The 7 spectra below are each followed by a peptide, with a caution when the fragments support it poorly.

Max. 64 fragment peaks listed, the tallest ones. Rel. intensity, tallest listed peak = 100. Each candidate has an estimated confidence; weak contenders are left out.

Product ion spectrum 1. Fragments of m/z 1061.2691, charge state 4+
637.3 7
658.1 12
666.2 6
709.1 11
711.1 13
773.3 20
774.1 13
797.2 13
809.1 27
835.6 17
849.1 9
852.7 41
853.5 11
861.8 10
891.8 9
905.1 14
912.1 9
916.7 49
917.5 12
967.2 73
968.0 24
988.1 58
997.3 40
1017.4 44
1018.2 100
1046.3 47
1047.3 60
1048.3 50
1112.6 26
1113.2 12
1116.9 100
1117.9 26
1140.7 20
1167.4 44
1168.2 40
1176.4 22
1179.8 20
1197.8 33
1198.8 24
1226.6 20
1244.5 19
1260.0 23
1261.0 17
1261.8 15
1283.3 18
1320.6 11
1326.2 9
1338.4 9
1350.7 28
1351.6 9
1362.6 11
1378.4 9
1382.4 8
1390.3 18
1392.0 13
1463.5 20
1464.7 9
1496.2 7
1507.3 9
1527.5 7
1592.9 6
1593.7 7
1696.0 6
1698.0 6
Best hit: no confident match

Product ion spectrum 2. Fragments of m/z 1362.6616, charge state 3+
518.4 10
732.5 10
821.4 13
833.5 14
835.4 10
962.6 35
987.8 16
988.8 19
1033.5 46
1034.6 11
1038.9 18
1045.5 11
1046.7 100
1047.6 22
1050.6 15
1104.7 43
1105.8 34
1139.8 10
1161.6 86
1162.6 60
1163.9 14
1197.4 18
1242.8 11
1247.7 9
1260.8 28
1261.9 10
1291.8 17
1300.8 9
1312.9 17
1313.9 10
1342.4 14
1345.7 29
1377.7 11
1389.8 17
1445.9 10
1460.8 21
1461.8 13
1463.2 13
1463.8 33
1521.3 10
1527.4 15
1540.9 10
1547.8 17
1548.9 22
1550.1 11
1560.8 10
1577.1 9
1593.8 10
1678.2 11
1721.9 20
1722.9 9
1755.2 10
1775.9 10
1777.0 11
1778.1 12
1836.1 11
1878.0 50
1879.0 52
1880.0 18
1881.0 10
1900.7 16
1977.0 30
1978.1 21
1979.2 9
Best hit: EELDK(+43.01)YWSQQIEESTTVVTTQSAEVGAAETTLTELR
Confidence in the match: 55%
Peak identities:
518.4 10 y4
732.5 10 y6 or b11^2+
821.4 13 b6
833.5 14 y7
835.4 10 n/a
962.6 35 y8
987.8 16 n/a
988.8 19 n/a
1033.5 46 y9
1034.6 11 y9 isotope
1038.9 18 y20^2+
1045.5 11 n/a
1046.7 100 n/a
1047.6 22 n/a
1050.6 15 n/a
1104.7 43 y10
1105.8 34 y10 isotope
1139.8 10 y22^2+
1161.6 86 y11
1162.6 60 y11 isotope
1163.9 14 n/a
1197.4 18 b20-H2O^2+
1242.8 11 y12-H2O
1247.7 9 y24^2+
1260.8 28 y12
1261.9 10 y12 isotope
1291.8 17 n/a
1300.8 9 n/a
1312.9 17 n/a
1313.9 10 n/a
1342.4 14 n/a
1345.7 29 n/a
1377.7 11 n/a
1389.8 17 y13
1445.9 10 n/a
1460.8 21 y14
1461.8 13 y14 isotope
1463.2 13 b25^2+
1463.8 33 n/a
1521.3 10 n/a
1527.4 15 b27^2+
1540.9 10 n/a
1547.8 17 y15
1548.9 22 n/a
1550.1 11 n/a
1560.8 10 n/a
1577.1 9 n/a
1593.8 10 n/a
1678.2 11 b30^2+
1721.9 20 b13
1722.9 9 b13 isotope
1755.2 10 n/a
1775.9 10 b32-H2O^2+
1777.0 11 y17
1778.1 12 y17 isotope
1836.1 11 n/a
1878.0 50 y18
1879.0 52 y18 isotope
1880.0 18 n/a
1881.0 10 n/a
1900.7 16 n/a
1977.0 30 y19
1978.1 21 y19 isotope
1979.2 9 n/a

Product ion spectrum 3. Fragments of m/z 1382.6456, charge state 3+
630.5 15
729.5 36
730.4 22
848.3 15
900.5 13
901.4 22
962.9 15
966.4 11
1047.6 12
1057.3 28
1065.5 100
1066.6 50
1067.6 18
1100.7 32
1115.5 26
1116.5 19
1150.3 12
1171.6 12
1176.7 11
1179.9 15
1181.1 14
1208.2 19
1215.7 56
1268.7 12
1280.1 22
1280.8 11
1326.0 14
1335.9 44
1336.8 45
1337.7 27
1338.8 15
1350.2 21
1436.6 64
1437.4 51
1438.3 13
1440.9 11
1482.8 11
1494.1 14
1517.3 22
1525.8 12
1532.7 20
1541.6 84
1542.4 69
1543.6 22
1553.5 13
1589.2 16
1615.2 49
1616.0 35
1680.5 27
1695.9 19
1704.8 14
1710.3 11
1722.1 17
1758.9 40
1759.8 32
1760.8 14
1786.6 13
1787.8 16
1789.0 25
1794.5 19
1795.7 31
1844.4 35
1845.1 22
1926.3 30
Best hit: (+43.01)-GPVYVAC(+57.02)QFPISLLQAC(+57.02)SGMNDPDFGYSQGNPC(+57.02)ILVK
Confidence in the match: 35%
Peak identities:
630.5 15 b6
729.5 36 y6
730.4 22 y6 isotope
848.3 15 y15^2+
900.5 13 y8
901.4 22 b8-NH3
962.9 15 n/a
966.4 11 n/a
1047.6 12 y19-H2O^2+ or b9-H2O
1057.3 28 n/a
1065.5 100 b9
1066.6 50 b9 isotope
1067.6 18 n/a
1100.7 32 n/a
1115.5 26 y10
1116.5 19 y10 isotope
1150.3 12 n/a
1171.6 12 n/a
1176.7 11 n/a
1179.9 15 y21^2+
1181.1 14 n/a
1208.2 19 n/a
1215.7 56 y22^2+
1268.7 12 n/a
1280.1 22 n/a
1280.8 11 n/a
1326.0 14 n/a
1335.9 44 y12
1336.8 45 n/a
1337.7 27 n/a
1338.8 15 n/a
1350.2 21 n/a
1436.6 64 y26^2+
1437.4 51 n/a
1438.3 13 n/a
1440.9 11 n/a
1482.8 11 y13
1494.1 14 n/a
1517.3 22 n/a
1525.8 12 n/a
1532.7 20 n/a
1541.6 84 y28^2+
1542.4 69 n/a
1543.6 22 n/a
1553.5 13 n/a
1589.2 16 n/a
1615.2 49 y29^2+
1616.0 35 n/a
1680.5 27 n/a
1695.9 19 n/a
1704.8 14 n/a
1710.3 11 n/a
1722.1 17 n/a
1758.9 40 y31^2+
1759.8 32 n/a
1760.8 14 n/a
1786.6 13 n/a
1787.8 16 b16
1789.0 25 n/a
1794.5 19 y32^2+
1795.7 31 n/a
1844.4 35 y33^2+
1845.1 22 n/a
1926.3 30 n/a

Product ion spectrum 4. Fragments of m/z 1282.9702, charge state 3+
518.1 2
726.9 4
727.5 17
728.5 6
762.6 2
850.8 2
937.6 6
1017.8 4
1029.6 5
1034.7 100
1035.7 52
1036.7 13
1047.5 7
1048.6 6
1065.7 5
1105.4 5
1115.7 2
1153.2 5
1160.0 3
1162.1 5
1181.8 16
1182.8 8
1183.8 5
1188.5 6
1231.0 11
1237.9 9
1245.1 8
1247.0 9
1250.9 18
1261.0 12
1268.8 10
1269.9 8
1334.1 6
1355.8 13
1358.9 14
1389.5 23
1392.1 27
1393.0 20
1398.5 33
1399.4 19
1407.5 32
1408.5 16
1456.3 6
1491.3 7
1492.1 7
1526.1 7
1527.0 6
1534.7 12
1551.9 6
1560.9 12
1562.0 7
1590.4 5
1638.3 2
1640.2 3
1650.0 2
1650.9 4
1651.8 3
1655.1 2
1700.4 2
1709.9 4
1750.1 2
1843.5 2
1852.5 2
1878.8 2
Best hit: FTSSQTQSPTPPKPPS(+79.97)PSFELGLSSFPPLPGAAGNLK
Confidence in the match: 65%
Alternative assignments: FTSSQTQSPTPPKPPSPS(+79.97)FELGLSSFPPLPGAAGNLK (confidence 15%)
The doubt is over which residue is modified.
Peak identities for the leading candidate:
518.1 2 y11^2+
726.9 4 n/a
727.5 17 y8
728.5 6 y8 isotope
762.6 2 n/a
850.8 2 n/a
937.6 6 y10
1017.8 4 n/a
1029.6 5 n/a
1034.7 100 y11
1035.7 52 y11 isotope
1036.7 13 n/a
1047.5 7 n/a
1048.6 6 n/a
1065.7 5 n/a
1105.4 5 b20^2+
1115.7 2 n/a
1153.2 5 n/a
1160.0 3 n/a
1162.1 5 n/a
1181.8 16 y12
1182.8 8 y12 isotope
1183.8 5 n/a
1188.5 6 n/a
1231.0 11 y24^2+
1237.9 9 b23-H2O^2+
1245.1 8 n/a
1247.0 9 b23^2+
1250.9 18 n/a
1261.0 12 n/a
1268.8 10 y13
1269.9 8 y13 isotope
1334.1 6 n/a
1355.8 13 y14
1358.9 14 n/a
1389.5 23 n/a
1392.1 27 y27^2+
1393.0 20 n/a
1398.5 33 b26-H2O^2+
1399.4 19 n/a
1407.5 32 b26^2+
1408.5 16 n/a
1456.3 6 n/a
1491.3 7 n/a
1492.1 7 n/a
1526.1 7 n/a
1527.0 6 n/a
1534.7 12 y30^2+
1551.9 6 b29-H2O^2+
1560.9 12 n/a
1562.0 7 n/a
1590.4 5 n/a
1638.3 2 n/a
1640.2 3 n/a
1650.0 2 n/a
1650.9 4 b16-H3PO4
1651.8 3 b16-H3PO4 isotope
1655.1 2 n/a
1700.4 2 n/a
1709.9 4 n/a
1750.1 2 y18-H2O
1843.5 2 n/a
1852.5 2 n/a
1878.8 2 n/a

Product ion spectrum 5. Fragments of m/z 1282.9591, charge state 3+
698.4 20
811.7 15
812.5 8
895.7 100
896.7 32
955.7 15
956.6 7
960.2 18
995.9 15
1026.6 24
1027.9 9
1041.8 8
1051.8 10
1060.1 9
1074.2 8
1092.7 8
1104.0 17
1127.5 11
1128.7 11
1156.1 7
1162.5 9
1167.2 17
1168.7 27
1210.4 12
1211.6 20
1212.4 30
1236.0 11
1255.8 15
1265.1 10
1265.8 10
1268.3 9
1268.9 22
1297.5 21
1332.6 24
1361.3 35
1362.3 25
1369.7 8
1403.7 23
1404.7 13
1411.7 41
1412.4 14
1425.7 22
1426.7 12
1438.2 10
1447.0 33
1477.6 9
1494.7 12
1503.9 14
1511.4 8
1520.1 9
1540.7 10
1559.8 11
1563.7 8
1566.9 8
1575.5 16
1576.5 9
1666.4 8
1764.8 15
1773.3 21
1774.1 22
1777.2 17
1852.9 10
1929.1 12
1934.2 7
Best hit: (+43.01)-LQDISELLATGAGLSESEAEPDGDHNITELPQAVAGR
Confidence in the match: 85%
Modified residues: carbamylation on the N-terminus
Protein match: Suppressor of SWI4 1 homolog (PPAN, Q9NQ55)
Peak identities:
698.4 20 y7
811.7 15 y8
812.5 8 y8 isotope
895.7 100 y17^2+
896.7 32 n/a
955.7 15 b8
956.6 7 b8 isotope
960.2 18 y18^2+
995.9 15 y19^2+
1026.6 24 b9
1027.9 9 n/a
1041.8 8 y10
1051.8 10 n/a
1060.1 9 y20^2+
1074.2 8 n/a
1092.7 8 n/a
1104.0 17 y21^2+
1127.5 11 b10
1128.7 11 n/a
1156.1 7 n/a
1162.5 9 n/a
1167.2 17 n/a
1168.7 27 n/a
1210.4 12 n/a
1211.6 20 y23^2+
1212.4 30 n/a
1236.0 11 n/a
1255.8 15 b12
1265.1 10 n/a
1265.8 10 n/a
1268.3 9 y24^2+
1268.9 22 y12
1297.5 21 n/a
1332.6 24 y26^2+
1361.3 35 n/a
1362.3 25 n/a
1369.7 8 n/a
1403.7 23 b27^2+
1404.7 13 n/a
1411.7 41 y28^2+
1412.4 14 n/a
1425.7 22 b14
1426.7 12 b14 isotope
1438.2 10 n/a
1447.0 33 y29^2+
1477.6 9 n/a
1494.7 12 n/a
1503.9 14 n/a
1511.4 8 n/a
1520.1 9 n/a
1540.7 10 n/a
1559.8 11 y31^2+ or y15-H2O
1563.7 8 n/a
1566.9 8 n/a
1575.5 16 b30^2+
1576.5 9 n/a
1666.4 8 n/a
1764.8 15 n/a
1773.3 21 b34^2+ or y35-H2O^2+
1774.1 22 n/a
1777.2 17 n/a
1852.9 10 n/a
1929.1 12 b19
1934.2 7 n/a

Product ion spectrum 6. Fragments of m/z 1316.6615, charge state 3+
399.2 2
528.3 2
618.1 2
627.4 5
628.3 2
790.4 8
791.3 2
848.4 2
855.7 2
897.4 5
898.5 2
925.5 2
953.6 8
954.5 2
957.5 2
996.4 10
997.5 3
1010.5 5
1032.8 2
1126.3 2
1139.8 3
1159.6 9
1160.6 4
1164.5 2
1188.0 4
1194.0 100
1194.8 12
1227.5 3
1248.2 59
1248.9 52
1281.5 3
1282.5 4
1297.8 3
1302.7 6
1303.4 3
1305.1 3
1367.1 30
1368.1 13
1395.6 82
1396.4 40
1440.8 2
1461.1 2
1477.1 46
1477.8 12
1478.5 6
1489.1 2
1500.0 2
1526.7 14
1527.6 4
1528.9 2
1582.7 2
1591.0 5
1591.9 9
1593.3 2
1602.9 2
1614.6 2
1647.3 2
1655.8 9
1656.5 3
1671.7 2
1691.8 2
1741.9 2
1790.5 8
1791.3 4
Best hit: (+43.01)-YYPTAEEVYGPEVETIVQEEDTQPLTEPIIKPVK
Confidence in the match: 35%
Peak identities:
399.2 2 n/a
528.3 2 n/a
618.1 2 n/a
627.4 5 n/a
628.3 2 n/a
790.4 8 y14^2+
791.3 2 n/a
848.4 2 n/a
855.7 2 n/a
897.4 5 b7
898.5 2 b7 isotope
925.5 2 n/a
953.6 8 n/a
954.5 2 n/a
957.5 2 n/a
996.4 10 b8
997.5 3 b8 isotope
1010.5 5 n/a
1032.8 2 n/a
1126.3 2 n/a
1139.8 3 y20^2+
1159.6 9 b9
1160.6 4 b9 isotope
1164.5 2 n/a
1188.0 4 n/a
1194.0 100 y32^3+
1194.8 12 n/a
1227.5 3 n/a
1248.2 59 y33^3+
1248.9 52 n/a
1281.5 3 n/a
1282.5 4 n/a
1297.8 3 n/a
1302.7 6 n/a
1303.4 3 n/a
1305.1 3 n/a
1367.1 30 y24^2+
1368.1 13 n/a
1395.6 82 y25^2+
1396.4 40 n/a
1440.8 2 n/a
1461.1 2 n/a
1477.1 46 y26^2+
1477.8 12 n/a
1478.5 6 n/a
1489.1 2 n/a
1500.0 2 n/a
1526.7 14 y27^2+
1527.6 4 n/a
1528.9 2 n/a
1582.7 2 n/a
1591.0 5 y28^2+
1591.9 9 n/a
1593.3 2 n/a
1602.9 2 n/a
1614.6 2 n/a
1647.3 2 n/a
1655.8 9 y29^2+
1656.5 3 n/a
1671.7 2 n/a
1691.8 2 n/a
1741.9 2 n/a
1790.5 8 n/a
1791.3 4 n/a

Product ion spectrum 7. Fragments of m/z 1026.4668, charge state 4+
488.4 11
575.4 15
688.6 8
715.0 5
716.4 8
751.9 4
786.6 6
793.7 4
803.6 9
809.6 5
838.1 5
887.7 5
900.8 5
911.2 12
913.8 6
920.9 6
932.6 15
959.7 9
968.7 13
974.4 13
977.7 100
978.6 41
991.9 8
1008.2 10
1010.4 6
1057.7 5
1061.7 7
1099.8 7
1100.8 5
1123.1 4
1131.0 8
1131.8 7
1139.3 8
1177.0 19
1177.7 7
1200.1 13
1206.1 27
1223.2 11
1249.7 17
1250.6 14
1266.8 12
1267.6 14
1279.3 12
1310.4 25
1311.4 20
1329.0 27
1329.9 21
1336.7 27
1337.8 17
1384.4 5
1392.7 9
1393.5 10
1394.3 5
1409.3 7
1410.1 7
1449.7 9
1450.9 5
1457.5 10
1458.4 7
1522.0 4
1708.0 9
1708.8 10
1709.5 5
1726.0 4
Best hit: LTPLPEDNSMNVDQDGDPSDRMEVQEQEEDISSLIR isolated at M+1
Confidence in the match: 45%
Alternative assignments: LTPLPEDN(+0.98)SMNVDQDGDPSDRMEVQEQEEDISSLIR (confidence 10%); LTPLPEDNSMNVDQ(+0.98)DGDPSDRMEVQEQEEDISSLIR (confidence 10%); LTPLPEDNSMN(+0.98)VDQDGDPSDRMEVQEQEEDISSLIR (confidence 10%)
Peak identities for the leading candidate:
488.4 11 y4
575.4 15 y5
688.6 8 y6
715.0 5 n/a
716.4 8 n/a
751.9 4 n/a
786.6 6 y7-NH3
793.7 4 n/a
803.6 9 y7
809.6 5 n/a
838.1 5 y14^2+
887.7 5 n/a
900.8 5 n/a
911.2 12 n/a
913.8 6 n/a
920.9 6 n/a
932.6 15 y8
959.7 9 n/a
968.7 13 n/a
974.4 13 n/a
977.7 100 n/a
978.6 41 n/a
991.9 8 n/a
1008.2 10 n/a
1010.4 6 n/a
1057.7 5 n/a
1061.7 7 y9
1099.8 7 n/a
1100.8 5 n/a
1123.1 4 n/a
1131.0 8 y19^2+
1131.8 7 n/a
1139.3 8 n/a
1177.0 19 n/a
1177.7 7 n/a
1200.1 13 n/a
1206.1 27 n/a
1223.2 11 n/a
1249.7 17 n/a
1250.6 14 n/a
1266.8 12 n/a
1267.6 14 n/a
1279.3 12 b23^2+
1310.4 25 n/a
1311.4 20 n/a
1329.0 27 b24^2+
1329.9 21 n/a
1336.7 27 n/a
1337.8 17 n/a
1384.4 5 n/a
1392.7 9 b25^2+
1393.5 10 n/a
1394.3 5 n/a
1409.3 7 n/a
1410.1 7 n/a
1449.7 9 n/a
1450.9 5 n/a
1457.5 10 b26^2+
1458.4 7 n/a
1522.0 4 n/a
1708.0 9 b30^2+
1708.8 10 n/a
1709.5 5 n/a
1726.0 4 n/a

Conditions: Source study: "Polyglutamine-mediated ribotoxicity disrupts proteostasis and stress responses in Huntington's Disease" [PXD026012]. Species listed for the study: Homo sapiens and Mus musculus. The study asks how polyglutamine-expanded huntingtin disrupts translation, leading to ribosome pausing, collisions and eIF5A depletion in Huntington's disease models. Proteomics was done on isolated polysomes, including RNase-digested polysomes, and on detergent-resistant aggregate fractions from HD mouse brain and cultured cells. For digestion, trypsin was used. Fragment m/z values are accurate only to about 0.5.